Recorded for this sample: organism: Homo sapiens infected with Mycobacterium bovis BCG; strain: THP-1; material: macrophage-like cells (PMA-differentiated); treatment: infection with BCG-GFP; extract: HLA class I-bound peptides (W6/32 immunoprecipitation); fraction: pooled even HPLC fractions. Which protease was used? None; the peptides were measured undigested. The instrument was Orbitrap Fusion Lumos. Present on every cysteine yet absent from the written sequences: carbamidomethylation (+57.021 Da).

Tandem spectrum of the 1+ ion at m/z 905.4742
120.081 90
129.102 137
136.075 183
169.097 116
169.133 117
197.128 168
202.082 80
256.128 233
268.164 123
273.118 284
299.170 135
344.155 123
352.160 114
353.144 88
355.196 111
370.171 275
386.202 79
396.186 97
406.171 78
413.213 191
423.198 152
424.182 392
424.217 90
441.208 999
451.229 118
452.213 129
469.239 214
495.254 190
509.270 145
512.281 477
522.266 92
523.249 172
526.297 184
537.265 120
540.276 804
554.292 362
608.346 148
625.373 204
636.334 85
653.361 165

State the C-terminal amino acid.
Tyrosine [Y].

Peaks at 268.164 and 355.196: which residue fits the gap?
A difference of 87.032 is observed; it matches serine (S), residue mass 87.032.

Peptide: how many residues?
Number of residues: 9.

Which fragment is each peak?
b2 +VP: 197.128
b3 +A: 268.164
b4 +S: 355.196
b5 +N: 469.239
b6 +A: 540.276
b7 +I: 653.361
b5-H2O: 451.229
b5-NH3: 452.213
b6-H2O: 522.266
b6-NH3: 523.249
b7-NH3: 636.334
a2: 169.133
a6: 512.281
int(PAS): 256.128
int(ASN): 273.118
int(NAI): 299.170
int(ASNA): 344.155
int(PASN): 370.171
int(SNAI): 386.202
int(PASNA): 441.208
int(PASNAI): 554.292
Imm-Y: 136.075

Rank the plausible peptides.
VPASNAIAY
Certainty: secure, 99%
Next best: nothing close